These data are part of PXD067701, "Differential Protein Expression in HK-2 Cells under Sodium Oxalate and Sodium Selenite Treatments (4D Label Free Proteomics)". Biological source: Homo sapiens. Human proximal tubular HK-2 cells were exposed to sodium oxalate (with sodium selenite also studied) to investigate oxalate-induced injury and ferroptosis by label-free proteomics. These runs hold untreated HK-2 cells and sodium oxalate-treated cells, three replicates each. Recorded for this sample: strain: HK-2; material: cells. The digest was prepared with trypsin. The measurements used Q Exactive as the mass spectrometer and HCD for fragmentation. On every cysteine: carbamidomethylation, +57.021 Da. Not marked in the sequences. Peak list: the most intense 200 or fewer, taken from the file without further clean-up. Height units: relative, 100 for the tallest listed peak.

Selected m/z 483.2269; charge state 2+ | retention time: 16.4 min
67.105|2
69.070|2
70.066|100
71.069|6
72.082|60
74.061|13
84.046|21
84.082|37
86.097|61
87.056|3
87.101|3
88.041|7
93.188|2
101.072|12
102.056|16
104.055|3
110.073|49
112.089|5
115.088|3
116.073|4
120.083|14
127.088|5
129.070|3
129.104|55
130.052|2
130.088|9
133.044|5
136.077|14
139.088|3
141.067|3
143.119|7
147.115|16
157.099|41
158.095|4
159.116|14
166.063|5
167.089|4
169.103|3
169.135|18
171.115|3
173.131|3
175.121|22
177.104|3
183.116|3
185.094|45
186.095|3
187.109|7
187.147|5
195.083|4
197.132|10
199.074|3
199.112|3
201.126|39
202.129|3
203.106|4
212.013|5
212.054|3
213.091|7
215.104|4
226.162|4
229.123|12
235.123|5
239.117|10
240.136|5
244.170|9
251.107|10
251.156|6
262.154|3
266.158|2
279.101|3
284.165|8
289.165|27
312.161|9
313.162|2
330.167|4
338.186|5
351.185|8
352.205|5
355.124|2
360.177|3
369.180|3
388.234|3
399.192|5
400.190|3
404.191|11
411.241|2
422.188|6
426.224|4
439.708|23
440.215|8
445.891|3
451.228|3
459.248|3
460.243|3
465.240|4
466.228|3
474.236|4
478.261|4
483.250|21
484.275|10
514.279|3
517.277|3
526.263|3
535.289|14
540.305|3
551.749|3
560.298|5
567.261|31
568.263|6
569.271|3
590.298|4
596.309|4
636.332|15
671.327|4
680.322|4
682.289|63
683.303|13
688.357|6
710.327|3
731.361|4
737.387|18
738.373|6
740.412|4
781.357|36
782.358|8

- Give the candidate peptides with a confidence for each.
    SPVDYDGGR	0.99

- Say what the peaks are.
  - imm(P), 70.066
- imm(P) iso1, 71.069
- imm(V), 72.082
- imm(D), 88.041
- imm(R-NH3), 112.089
- imm(Y), 136.077
- a(2)+, 157.099
- y(1)-NH3+, 158.095
- y(1)+, 175.121
- b(2)+, 185.094
- b(3)+, 284.165
- y(3)+, 289.165
- internal PVD, 312.161
- internal PVD iso1, 313.162
- b(4)+, 399.192
- y(4)+, 404.191
- y(8)++, 439.708
- y(5)+, 567.261
- y(5)+ iso1, 568.263
- y(5)+ iso2, 569.271
- y(6)+, 682.289
- y(7)+, 781.357
- y(7)+ iso1, 782.358

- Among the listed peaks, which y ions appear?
  y1, y3, y4, y5, y6, y7 and y8.